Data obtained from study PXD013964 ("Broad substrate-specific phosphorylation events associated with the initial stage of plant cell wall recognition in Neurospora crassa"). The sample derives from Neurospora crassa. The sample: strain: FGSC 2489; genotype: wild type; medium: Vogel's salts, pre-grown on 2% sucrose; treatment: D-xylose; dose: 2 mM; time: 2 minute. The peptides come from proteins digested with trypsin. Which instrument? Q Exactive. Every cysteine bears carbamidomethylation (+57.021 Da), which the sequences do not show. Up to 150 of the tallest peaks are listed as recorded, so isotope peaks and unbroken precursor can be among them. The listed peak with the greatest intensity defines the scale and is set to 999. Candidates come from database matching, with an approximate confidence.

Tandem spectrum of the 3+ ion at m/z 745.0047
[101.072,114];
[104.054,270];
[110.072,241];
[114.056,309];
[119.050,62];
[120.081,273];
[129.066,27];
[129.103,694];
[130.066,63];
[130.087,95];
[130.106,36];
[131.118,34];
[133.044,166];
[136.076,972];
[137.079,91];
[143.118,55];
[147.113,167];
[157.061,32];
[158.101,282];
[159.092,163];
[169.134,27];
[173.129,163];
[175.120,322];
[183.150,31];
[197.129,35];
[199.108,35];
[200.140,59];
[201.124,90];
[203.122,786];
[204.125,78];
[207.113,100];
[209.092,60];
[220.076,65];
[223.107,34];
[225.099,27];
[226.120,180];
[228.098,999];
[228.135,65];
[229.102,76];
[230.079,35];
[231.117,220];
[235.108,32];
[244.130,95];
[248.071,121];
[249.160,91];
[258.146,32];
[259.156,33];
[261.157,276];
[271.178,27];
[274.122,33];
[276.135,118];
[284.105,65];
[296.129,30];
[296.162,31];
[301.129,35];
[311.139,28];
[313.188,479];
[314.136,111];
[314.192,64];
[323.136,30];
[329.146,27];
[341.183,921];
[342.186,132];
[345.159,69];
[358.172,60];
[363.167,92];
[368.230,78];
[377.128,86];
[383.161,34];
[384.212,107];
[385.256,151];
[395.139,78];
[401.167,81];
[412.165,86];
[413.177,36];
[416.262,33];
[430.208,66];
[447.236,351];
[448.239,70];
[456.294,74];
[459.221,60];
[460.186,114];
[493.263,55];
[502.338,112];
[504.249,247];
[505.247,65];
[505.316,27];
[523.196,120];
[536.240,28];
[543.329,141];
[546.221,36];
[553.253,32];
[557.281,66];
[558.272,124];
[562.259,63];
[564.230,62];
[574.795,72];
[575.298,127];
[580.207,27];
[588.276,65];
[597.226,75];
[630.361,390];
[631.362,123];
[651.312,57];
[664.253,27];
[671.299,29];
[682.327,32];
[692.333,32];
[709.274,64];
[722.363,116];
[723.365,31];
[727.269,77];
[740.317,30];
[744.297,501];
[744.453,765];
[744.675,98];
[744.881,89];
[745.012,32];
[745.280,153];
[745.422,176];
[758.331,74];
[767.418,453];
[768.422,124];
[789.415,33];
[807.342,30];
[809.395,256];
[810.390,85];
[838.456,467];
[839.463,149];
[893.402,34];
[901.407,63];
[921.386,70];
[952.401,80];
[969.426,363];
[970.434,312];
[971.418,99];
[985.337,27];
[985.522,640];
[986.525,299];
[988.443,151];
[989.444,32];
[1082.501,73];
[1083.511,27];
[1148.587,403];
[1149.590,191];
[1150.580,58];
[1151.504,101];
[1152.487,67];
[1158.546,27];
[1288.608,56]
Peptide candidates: {"MVNDKPTDSYICSFQWNK": "99%"}
Modifications: only the fixed ones
Monoisotopic mass: 2231.9980 Da
Precursor error: -2.6 ppm
Explained intensity: 42%
Bond coverage: 14 of 17
Source protein: V-type proton ATPase subunit C (vma-5, Q7S202)
Residues: 93-110
Neutral mass: 2231.992 Da
Annotation:
136.076,imm(Y)
341.183,int. DKP
203.122,a2
129.103,y1-H2O
969.426,y7
447.236,y3
970.434,y7 M+1
261.157,y2
120.081,imm(F)
104.054,imm(M)
809.395,y6
231.117,b2
147.113,y1
133.044,imm(C(cam))
159.092,imm(W)
988.443,b9
342.186,int. DKP M+1
575.298,y4
558.272,y4-NH3
523.196,int. CSFQ
722.363,y5
460.186,b4
101.072,imm(Q)
314.136,int. PTD
1151.504,b10
971.418,b9-NH3
244.130,y2-NH3
130.087,y1-NH3
363.167,int. SFQ
137.079,imm(Y) M+1
377.128,int. CSF-H2O
401.167,int. PTDS
952.401,y7-NH3
395.139,int. CSF
204.125,a2 M+1
1082.501,y8
448.239,y3 M+1
345.159,b3
557.281,y4-H2O
430.208,y3-NH3
588.276,b5
901.407,b8
564.230,int. PTDSY
358.172,int. NDK
130.106,y1-H2O M+1
989.444,b9 M+1
745.012,p³⁺
723.365,y5 M+1
329.146,int. VND
1083.511,y8 M+1